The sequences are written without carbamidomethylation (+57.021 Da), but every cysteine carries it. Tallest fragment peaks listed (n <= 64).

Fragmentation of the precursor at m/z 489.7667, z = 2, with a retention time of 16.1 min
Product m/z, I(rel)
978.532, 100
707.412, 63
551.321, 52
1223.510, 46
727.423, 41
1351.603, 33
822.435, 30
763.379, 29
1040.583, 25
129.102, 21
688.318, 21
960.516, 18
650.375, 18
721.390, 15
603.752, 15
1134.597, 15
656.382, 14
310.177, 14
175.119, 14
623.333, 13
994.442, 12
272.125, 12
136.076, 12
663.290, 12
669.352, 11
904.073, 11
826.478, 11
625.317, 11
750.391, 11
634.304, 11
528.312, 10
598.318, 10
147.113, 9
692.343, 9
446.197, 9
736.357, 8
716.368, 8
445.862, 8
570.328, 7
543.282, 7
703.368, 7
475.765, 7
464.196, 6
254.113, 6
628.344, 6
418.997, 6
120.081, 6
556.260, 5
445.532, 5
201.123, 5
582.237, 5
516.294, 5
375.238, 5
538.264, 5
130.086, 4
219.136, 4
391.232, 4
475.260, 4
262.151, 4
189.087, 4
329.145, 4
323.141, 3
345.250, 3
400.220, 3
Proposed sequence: [Formyl]-KDGVGALYK (confidence 60%); else K[Formyl]DGVGALYK (confidence 30%)
These differ only in where the modification sits.
From protein: Mitochondrial substrate carrier protein (CHLRE_16g672650v5, A0A2K3CVN0)
Residues: 35-43
Organism: Chlamydomonas reinhardtii
Peak identities (first sequence):
  147.113 y1
  310.177 y2
  551.321 y5
  650.375 y6
  707.412 y7
  822.435 y8
  272.125 b2
  329.145 b3
  669.352 b7
  130.086 y1-NH3
  254.113 b2-H2O
  538.264 b6-H2O
  129.102 a1
  978.532 p
  136.076 imm Y

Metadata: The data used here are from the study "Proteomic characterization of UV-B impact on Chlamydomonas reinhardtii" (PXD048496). Organism of origin: Chlamydomonas reinhardtii. Sample conditions: material: cells, membrane-enriched pellet; treatment: UV-B; time: 16 h; medium: High Salt Medium. Digestion protease: trypsin. Acquisition was done on Q Exactive HF.